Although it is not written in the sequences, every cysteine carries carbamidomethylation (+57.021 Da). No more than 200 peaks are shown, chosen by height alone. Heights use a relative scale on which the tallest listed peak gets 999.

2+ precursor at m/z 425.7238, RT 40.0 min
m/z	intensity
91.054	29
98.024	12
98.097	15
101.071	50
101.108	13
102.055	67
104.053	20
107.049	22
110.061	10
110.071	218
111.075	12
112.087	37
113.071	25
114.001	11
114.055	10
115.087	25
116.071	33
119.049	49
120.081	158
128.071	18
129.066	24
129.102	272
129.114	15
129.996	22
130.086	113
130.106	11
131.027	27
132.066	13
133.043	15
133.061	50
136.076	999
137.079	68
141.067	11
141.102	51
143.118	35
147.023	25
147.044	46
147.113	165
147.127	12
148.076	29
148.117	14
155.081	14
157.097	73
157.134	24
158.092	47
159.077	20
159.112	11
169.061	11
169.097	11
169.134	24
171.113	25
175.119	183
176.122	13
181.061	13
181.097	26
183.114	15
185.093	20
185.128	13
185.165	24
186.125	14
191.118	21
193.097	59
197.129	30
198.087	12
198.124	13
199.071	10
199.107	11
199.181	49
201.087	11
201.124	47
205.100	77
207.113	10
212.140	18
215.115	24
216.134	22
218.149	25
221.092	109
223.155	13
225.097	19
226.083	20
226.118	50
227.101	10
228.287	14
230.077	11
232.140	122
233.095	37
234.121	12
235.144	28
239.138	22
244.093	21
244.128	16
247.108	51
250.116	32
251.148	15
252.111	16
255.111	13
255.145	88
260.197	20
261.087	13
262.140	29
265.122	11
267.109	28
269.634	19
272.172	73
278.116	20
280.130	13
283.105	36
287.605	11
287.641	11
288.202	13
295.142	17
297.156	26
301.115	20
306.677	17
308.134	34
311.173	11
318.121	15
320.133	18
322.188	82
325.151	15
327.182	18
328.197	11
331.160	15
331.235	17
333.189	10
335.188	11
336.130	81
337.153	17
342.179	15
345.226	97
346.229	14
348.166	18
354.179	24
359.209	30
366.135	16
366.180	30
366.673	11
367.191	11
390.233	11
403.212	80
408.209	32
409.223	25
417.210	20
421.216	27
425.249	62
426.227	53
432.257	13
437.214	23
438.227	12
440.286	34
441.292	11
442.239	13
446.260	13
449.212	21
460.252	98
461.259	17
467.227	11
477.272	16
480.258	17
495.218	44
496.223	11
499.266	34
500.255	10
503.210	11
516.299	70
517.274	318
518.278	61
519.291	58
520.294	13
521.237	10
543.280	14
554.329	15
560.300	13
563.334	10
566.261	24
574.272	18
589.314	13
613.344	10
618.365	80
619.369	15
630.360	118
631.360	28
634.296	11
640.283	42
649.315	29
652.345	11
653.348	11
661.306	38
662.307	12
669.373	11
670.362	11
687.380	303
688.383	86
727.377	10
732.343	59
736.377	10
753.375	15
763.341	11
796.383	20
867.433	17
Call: YGLGTSPR (near certain, 99%)
PTMs: none | Precursor error: -1.7 ppm | Matched intensity: 36% | Bond coverage: 7 of 7 | From protein: Elongator complex protein 3 (A0A8R2ANS5) | Taxon: Bombyx mori | Neutral mass: 849.433 Da
Matched peaks: 112.087 R-NH3 immonium; 129.114 R immonium; 136.076 Y immonium; 137.079 Y immonium 13C; 158.092 y1-NH3; 175.119 y1; 176.122 y1 13C; 193.097 a2; 221.092 b2; 255.145 y2-NH3; 272.172 y2; 306.677 y6-H2O²⁺; 335.188 y7-H2O²⁺; 342.179 y3-NH3; 359.209 y3; 417.210 precursor-NH3²⁺; 442.239 y4-H2O; 460.252 y4; 461.259 y4 13C; 499.266 y5-H2O; 517.274 y5; 518.278 y5 13C; 630.360 y6; 631.360 y6 13C; 669.373 y7-H2O; 687.380 y7; 688.383 y7 13C

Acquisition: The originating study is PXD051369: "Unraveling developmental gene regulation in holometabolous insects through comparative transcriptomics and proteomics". The sample was sourced from Bombyx mori. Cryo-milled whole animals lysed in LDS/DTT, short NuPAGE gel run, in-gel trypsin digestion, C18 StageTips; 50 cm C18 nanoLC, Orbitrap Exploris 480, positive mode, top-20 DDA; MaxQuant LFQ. Peptides were generated by digestion with trypsin. Note that the data were acquired on Orbitrap Exploris 480 with HCD fragmentation.